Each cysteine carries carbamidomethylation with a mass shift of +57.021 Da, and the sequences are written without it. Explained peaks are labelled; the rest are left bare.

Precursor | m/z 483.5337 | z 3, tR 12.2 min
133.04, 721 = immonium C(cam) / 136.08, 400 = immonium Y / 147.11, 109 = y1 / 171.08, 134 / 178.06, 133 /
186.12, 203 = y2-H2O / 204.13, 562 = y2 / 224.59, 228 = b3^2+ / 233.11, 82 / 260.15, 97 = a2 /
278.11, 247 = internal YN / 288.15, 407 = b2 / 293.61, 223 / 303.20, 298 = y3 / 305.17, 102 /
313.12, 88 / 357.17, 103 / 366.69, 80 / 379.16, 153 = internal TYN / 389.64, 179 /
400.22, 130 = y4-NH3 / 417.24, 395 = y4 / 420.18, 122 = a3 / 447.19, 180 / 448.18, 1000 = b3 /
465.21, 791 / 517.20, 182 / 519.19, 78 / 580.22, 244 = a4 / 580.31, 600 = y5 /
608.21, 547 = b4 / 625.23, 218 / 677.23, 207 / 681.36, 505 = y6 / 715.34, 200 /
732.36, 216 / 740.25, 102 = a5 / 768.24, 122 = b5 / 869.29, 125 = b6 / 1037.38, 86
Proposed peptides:
  RMCCCTYNVGK, probability 0.99
Molecular formula: C56H93N19O18S4; Mass error: -2.5 ppm; Share of listed intensity explained: 69%; Backbone bonds with an ion: 9 of 10; From protein: Fibrillin-2 (FBN2, P35556); Organism: Homo sapiens; Neutral mass: 1447.579 Da; Residues whose order the peaks leave open: R1-M2

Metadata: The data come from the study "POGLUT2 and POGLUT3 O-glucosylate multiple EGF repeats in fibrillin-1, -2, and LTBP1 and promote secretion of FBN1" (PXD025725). The material is from Homo sapiens. Sample details: strain: HEK293T; material: recombinant protein purified from conditioned medium; genotype: wild type; protein: FBN2 C-terminal fragment. Proteolytic enzyme: trypsin. Peptides were fragmented with HCD and the spectra were recorded on Q Exactive.